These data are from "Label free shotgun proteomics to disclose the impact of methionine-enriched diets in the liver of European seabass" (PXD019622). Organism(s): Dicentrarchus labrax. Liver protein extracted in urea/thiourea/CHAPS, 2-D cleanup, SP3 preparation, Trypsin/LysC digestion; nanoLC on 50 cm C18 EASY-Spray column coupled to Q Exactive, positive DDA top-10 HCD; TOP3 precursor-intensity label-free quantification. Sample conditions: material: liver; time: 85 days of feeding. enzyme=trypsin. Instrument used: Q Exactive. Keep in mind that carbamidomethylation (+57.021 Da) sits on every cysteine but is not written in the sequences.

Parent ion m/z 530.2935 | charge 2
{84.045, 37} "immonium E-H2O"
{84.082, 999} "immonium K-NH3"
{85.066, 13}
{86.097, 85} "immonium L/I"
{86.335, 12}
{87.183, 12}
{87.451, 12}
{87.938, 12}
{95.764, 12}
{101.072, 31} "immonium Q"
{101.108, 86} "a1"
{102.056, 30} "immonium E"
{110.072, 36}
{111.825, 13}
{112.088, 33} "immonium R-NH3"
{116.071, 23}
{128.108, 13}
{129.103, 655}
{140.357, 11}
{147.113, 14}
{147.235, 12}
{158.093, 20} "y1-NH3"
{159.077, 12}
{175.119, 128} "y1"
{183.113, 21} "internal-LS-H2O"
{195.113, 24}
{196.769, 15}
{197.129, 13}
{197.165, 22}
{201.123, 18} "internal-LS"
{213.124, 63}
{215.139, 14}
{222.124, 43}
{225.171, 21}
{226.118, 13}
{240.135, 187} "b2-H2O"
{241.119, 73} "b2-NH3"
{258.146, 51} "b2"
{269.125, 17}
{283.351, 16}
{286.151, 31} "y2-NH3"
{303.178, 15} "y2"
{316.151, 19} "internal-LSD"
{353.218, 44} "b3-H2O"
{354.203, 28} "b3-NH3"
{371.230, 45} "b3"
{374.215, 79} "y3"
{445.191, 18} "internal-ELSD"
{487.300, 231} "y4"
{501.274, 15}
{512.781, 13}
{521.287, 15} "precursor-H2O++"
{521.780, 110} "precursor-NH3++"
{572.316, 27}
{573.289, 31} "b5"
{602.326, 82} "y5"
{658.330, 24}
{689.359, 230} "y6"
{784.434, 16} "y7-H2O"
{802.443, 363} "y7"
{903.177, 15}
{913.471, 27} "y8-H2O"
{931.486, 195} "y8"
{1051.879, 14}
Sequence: KELSDIAQR
Probability correct: 0.99
Molecular formula: C44H78N14O16
Calculated mass: 1058.5720 Da
Bonds covered: 8 of 8
Residues the ladder does not order: none